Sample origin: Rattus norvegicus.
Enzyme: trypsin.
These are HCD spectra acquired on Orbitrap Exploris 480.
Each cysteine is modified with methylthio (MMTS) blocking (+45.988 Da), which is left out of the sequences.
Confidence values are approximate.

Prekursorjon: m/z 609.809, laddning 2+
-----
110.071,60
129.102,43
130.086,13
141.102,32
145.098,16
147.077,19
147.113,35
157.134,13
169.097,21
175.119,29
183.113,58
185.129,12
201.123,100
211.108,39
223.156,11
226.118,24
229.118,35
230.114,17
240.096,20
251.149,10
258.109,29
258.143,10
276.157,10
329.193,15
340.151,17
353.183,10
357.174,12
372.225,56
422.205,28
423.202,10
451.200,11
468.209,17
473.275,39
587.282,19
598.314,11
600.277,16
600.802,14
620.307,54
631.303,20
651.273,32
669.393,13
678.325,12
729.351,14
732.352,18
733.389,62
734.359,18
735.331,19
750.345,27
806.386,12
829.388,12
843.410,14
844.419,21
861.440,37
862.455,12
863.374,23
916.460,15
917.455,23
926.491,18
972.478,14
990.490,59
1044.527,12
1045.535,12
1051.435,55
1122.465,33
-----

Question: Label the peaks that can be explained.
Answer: y1 = 147.113, y3 = 372.225, y4 = 473.275, y5 = 620.307, y6 = 733.389, y7 = 861.440, y8 = 990.490, b2 = 229.118, y1-H2O = 129.102, y1-NH3 = 130.086, y2-NH3 = 258.143, y6-CH4SO = 669.393, y7-NH3 = 844.419, y8-CH4SO = 926.491, y8-H2O = 972.478, b2-H2O = 211.108, b3-H2O = 340.151, b4-H2O = 468.209, a2 = 201.123, p-H2O^2 = 600.802, int. VEQ = 357.174

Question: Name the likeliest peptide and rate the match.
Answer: {"EVEQLM[Oxidation]TPQK": "99%"}

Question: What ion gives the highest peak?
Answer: The peak at m/z 201.123 is the ion a2, which here means the first 2 residues (EV), charge 1+, minus CO.

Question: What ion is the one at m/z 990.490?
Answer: It is y8 at m/z 990.490: the last 8 residues (EQLMTPQK), charge 1+.

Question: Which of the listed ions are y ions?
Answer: y1, y3, y4, y5, y6, y7 and y8.